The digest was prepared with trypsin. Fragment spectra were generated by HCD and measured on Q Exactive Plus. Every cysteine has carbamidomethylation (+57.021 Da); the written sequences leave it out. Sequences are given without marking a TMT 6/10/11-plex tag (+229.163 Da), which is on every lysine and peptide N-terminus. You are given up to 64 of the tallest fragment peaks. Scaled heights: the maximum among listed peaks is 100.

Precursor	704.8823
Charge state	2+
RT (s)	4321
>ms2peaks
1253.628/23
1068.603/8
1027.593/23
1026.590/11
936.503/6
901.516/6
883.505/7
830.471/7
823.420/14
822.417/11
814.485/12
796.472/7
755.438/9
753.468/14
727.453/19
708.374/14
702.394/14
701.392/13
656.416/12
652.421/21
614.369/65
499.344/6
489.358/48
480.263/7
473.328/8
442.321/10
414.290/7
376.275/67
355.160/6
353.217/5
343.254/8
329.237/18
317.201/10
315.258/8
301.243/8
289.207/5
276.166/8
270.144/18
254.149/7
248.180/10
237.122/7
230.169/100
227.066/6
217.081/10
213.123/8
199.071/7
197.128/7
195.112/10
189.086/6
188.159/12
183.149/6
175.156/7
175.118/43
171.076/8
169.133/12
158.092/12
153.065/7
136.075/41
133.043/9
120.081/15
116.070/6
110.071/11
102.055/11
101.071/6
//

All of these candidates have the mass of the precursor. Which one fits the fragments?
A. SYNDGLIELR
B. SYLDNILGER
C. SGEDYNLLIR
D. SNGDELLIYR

B, namely SYLDNILGER. Matches (b and y ions) = 3 for A, 6 for B, 2 for C and 2 for D.

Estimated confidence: 0.98
Interpreted peaks: 175.118 -> y1, 701.392 -> y6, 317.201 -> b1, 480.263 -> b2, 708.374 -> b4, 822.417 -> b5, 158.092 -> y1-NH3, 289.207 -> a1, 102.055 -> imm E, 136.075 -> imm Y, 230.169 -> tag ion